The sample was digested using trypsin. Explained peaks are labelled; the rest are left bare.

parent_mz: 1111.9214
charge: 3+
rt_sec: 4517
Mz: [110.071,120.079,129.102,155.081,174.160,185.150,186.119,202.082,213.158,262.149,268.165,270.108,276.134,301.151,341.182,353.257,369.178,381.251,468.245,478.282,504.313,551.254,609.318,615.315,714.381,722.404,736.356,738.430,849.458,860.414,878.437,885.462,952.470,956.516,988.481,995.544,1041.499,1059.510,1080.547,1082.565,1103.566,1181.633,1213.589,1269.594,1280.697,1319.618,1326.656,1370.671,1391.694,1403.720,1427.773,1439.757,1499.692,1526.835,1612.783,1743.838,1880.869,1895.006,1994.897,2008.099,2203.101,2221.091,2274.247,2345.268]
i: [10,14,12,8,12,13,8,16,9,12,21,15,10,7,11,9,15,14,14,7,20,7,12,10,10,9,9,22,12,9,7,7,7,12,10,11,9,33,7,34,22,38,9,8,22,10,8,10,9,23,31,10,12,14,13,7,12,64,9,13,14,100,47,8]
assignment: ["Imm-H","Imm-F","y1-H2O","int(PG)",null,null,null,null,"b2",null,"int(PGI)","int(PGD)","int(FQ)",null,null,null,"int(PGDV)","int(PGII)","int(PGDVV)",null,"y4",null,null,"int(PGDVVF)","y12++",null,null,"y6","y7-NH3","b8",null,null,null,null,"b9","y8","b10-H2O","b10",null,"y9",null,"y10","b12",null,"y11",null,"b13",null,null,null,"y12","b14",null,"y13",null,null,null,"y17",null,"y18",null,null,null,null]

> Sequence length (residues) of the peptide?
It contains 31 residues.

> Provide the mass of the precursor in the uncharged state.
3332.742 Da, from (m/z − 1.00728) × 3.

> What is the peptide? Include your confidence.
IVFQGEADQAPGIIPGDVVFVVSEQPHPLFK
Reliability: secure, 99%
Alternatives: none

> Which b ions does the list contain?
b2, b8, b9, b10, b12, b13 and b14.

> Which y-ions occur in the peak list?
y4, y6, y8, y9, y10, y11, y12, y13, y17 and y18.

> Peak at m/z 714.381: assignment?
The peak at m/z 714.381 comes from y12++, that is, the last 12 residues (FVVSEQPHPLFK), charge 2+.

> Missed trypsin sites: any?
Count: 0.